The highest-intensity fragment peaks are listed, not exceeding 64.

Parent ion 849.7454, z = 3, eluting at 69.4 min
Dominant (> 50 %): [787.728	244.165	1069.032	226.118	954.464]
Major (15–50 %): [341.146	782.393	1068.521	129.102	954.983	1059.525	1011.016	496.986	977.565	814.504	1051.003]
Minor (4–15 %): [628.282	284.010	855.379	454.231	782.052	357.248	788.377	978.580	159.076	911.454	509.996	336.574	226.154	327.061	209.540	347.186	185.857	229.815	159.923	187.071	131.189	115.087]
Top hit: GEPQDLSGQEATNNEYSEIKIPK
Conf.: 0.90
Modifications: none
Chemical formula: C108H171N29O42
Error: +0.3 ppm
Share of listed intensity explained: 43%
Cleavages seen: 8 of 22
Protein match: Sialic acid-binding Ig-like lectin 7 (SIGLEC7, Q9Y286)
Position in protein: 445-467
Species: Homo sapiens
Neutral mass: 2546.214 Da
Order not fixed by the main ion series: G1-E2, P3-Q4, S7-E15, S17-K20, P22-K23
Interpreted peaks: 244.17 y_2, 954.46 y_17^2, 341.15 int(PQD), 1068.52 y_19^2, 129.10 y_1-H2O, 1059.53 y_19-H2O^2, 1011.02 y_18^2, 977.57 y_8, 814.50 y_7, 454.23 int(PQDL), 357.25 y_3, 159.08 a_2, 226.15 y_2-H2O, 187.07 b_2

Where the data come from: The sample under study is from Homo sapiens. The peptides come from proteins digested with trypsin. For these spectra the fragmentation method was HCD.